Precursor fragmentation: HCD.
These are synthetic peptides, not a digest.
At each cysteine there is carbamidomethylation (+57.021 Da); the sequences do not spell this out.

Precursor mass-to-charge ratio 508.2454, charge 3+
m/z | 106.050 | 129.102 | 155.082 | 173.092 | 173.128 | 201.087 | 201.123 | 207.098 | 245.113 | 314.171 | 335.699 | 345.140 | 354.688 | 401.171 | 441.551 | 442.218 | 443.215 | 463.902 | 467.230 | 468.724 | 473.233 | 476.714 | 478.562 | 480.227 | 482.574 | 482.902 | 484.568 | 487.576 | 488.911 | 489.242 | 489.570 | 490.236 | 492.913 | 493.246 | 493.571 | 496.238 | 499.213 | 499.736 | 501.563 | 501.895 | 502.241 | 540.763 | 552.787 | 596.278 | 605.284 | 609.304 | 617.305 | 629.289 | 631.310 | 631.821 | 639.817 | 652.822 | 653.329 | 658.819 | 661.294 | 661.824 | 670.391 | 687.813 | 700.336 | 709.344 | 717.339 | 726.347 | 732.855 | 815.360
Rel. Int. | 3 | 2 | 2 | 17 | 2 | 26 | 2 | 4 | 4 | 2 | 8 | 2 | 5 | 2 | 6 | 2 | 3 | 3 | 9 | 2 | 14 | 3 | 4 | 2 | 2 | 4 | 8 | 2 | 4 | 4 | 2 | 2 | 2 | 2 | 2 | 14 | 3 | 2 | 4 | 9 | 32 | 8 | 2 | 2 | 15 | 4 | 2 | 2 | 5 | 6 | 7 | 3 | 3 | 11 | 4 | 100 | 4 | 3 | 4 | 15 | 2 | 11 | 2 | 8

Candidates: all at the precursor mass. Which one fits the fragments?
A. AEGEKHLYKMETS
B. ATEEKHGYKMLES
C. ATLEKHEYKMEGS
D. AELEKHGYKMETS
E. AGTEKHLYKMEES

AELEKHGYKMETS, listed as D.

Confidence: 99%
Peaks accounted for: y1 106.050; a2 173.092; b2 201.087; y2 207.098; b3 314.171; b6 2+ 354.688; y11 3+ 441.551; b4 443.215; y8 2+ 476.714; int. GYKM 480.227; y12 3+ 484.568; int. KMET 490.236; precursor-H2O 3+ 502.241; y9 2+ 540.763; y10-H2O 2+ 596.278; y10 2+ 605.284; y11-H2O 2+ 652.822; y11-H2O 2+ isotope 653.329; b11 2+ 658.819; y11 2+ 661.824; b12-H2O 2+ 700.336; b12 2+ 709.344; y12-H2O 2+ 717.339; y12 2+ 726.347; y7 815.360